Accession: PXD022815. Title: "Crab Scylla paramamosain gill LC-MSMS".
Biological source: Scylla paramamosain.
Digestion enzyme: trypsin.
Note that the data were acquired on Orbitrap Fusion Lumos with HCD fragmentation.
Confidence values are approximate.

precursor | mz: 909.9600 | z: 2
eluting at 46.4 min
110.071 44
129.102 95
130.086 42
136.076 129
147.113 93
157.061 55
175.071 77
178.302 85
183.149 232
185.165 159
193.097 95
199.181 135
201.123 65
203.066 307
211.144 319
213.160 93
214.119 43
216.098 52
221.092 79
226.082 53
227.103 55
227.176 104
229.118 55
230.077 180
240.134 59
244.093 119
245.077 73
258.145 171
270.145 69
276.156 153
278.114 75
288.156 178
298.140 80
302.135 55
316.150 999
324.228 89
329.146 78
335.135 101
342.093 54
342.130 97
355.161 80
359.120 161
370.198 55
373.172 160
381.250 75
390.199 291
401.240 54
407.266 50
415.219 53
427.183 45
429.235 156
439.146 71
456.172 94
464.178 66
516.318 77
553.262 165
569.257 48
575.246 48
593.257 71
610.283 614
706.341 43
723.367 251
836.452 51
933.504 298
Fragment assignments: y(1) +K 147.113 | y(2) +E 276.156 | y(3) +N 390.199 | y(4) +Y 553.262 | y(5) +G 610.283 | y(6) +I 723.367 | y(7) +L 836.452 | y(8) +P 933.504 | b(2) +SD 203.066 | b(3) +I 316.150 | b(4) +L 429.235 | y(1)-H2O 129.102 | y(1)-NH3 130.086 | y(2)-H2O 258.145 | y(3)-NH3 373.172 | y(5)-NH3 593.257 | y(6)-NH3 706.341 | b(3)-H2O 298.140 | a(2) 175.071 | a(3) 288.156 | a(4) 401.240 | int. PL-CO 183.149 | int. LV-CO 185.165 | int. GY-CO 193.097 | int. IL-CO 199.181 | int. DI-CO 201.123 | int. PL 211.144 | int. LV 213.160 | int. VN 214.119 | int. NE-CO 216.098 | int. GY 221.092 | int. NE-H2O 226.082 | int. EP 227.103 | int. IL 227.176 | int. DI 229.118 | int. ND 230.077 | int. NE 244.093 | int. DE 245.077 | int. YN 278.114 | int. PLI 324.228 | int. VND 329.146 | int. GYN 335.135 | int. DEP 342.130 | int. NDE 359.120 | int. PLIG 381.250 | int. NDEP 456.172 | int. GYNE 464.178 | immonium Y 136.076
Candidates, best first:
1) SDILVNDEPLIGYNEK (prob. 0.99)
Mods: none
Explained intensity: 88%
Bonds covered: 11 of 15
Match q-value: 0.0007
Neutral mass: 1817.905 Da
Residues whose order the peaks leave open: S1-D2, V5-E8